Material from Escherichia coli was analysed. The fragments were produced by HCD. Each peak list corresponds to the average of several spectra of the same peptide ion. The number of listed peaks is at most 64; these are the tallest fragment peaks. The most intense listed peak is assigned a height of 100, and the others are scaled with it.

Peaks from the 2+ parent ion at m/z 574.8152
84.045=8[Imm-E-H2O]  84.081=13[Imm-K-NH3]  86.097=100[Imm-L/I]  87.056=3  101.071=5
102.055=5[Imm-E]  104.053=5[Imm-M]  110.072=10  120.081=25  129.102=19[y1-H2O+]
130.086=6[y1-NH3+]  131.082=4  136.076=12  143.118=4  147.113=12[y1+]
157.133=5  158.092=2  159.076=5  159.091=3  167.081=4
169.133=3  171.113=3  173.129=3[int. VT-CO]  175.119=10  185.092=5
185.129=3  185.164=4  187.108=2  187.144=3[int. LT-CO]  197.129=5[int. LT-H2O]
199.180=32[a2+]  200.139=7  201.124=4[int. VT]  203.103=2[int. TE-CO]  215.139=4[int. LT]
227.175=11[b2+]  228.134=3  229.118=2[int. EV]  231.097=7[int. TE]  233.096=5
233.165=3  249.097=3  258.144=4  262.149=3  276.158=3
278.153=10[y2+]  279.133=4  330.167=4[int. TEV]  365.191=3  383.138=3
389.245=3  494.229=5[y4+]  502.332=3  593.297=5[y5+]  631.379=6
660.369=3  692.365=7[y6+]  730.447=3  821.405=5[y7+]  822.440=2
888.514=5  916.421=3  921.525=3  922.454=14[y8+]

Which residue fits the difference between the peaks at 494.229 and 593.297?
The residue mass of valine (V) is 99.068, which matches the gap of 99.068.

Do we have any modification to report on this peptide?
No.

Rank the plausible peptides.
LLTEVVTDMK
Posterior probability: 99%

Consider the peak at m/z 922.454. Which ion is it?
Ion y8+ is the peak at m/z 922.454: the last 8 residues (TEVVTDMK), charge 1+.

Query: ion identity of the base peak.
m/z 86.097: Imm-L/I, the immonium ion of leucine or isoleucine.

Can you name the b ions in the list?
b2.